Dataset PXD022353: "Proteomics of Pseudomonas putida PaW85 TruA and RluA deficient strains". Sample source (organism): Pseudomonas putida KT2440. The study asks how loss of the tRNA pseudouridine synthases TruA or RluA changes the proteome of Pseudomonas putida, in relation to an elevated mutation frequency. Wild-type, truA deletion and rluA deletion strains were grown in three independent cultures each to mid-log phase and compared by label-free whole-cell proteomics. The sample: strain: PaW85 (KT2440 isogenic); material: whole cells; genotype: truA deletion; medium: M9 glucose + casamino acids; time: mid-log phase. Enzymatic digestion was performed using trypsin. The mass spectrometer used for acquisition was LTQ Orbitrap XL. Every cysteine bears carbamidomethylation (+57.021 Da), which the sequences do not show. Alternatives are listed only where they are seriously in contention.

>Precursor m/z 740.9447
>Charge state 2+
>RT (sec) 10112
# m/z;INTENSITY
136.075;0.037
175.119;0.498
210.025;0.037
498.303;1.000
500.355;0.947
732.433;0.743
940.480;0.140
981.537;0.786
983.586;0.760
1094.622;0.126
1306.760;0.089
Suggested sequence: RLLDLSAPDIIVR - good, 90%
Modifications: none
Calculated monoisotopic mass: 1479.8773 Da
Precursor mass error: -1.7 ppm
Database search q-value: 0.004
Source protein: DNA-directed RNA polymerase subunit beta' (rpoC, Q88QP1)
Annotated peaks: 175.119 [y_1], 498.303 [b_4], 500.355 [y_4], 732.433 [prec-17^2+], 981.537 [b_9], 983.586 [y_9], 1094.622 [b_10], 1306.760 [b_12]